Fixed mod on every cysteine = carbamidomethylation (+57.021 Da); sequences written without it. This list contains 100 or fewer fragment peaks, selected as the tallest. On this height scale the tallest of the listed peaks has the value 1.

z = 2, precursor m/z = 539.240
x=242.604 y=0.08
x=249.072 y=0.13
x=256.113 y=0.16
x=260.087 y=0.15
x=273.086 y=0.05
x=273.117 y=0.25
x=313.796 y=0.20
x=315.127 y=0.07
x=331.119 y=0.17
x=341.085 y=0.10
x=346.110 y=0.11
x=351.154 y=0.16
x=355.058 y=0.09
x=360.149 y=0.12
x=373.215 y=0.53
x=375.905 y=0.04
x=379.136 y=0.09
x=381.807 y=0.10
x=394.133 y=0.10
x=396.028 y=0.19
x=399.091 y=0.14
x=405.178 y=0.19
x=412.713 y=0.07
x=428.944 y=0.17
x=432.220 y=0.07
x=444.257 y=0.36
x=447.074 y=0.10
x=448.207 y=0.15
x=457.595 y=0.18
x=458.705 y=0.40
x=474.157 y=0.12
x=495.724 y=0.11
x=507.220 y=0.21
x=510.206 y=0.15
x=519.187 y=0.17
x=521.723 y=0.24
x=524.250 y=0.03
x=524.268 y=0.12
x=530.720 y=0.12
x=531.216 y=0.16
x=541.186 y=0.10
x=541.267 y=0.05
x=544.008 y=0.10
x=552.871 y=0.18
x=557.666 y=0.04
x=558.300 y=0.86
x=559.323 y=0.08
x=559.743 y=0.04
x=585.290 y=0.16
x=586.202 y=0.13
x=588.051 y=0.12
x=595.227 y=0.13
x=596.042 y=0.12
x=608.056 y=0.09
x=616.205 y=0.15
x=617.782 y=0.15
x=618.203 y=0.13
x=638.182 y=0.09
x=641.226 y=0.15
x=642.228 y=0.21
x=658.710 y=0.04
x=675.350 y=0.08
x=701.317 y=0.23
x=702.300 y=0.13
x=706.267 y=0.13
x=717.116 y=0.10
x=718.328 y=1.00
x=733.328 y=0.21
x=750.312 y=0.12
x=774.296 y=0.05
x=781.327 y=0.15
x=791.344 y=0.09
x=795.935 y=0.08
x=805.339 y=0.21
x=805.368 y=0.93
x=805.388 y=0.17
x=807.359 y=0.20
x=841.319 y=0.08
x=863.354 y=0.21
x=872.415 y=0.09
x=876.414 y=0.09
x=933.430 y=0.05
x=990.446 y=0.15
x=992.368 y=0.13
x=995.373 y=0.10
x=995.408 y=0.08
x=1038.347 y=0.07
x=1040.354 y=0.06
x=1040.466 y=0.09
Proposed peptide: SGQSCNAPTR
Confidence in the match: very strong
Runners-up: none
Mods: only the fixed ones; Formula: C40H68N16O17S; Bonds covered: 7 of 9; Protein match: Aldehyde dehydrogenase (CCNA_00424, A0A0H3C6U9); Residues: 275-284; Observed mass: 1076.465 Da; Termini: one end was not made by the enzyme
Ion assignments: 373.215: y3 | 444.257: y4 | 558.300: y5 | 718.328: y6 | 805.368: y7 | 933.430: y8 | 990.446: y9 | 495.724: y9++ | 273.117: b3 | 360.149: b4 | 541.267: y5-NH3 | 701.317: y6-NH3 | 351.154: y6-NH3++ | 458.705: y8-NH3++ | 616.205: b6-H2O | 530.720: prec-NH3++

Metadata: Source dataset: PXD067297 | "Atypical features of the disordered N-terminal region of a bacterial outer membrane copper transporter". Species of origin: Caulobacter vibrioides NA1000. Sample details: strain: NA1000; medium: PYE. enzyme=trypsin. Data were collected on timsTOF Pro.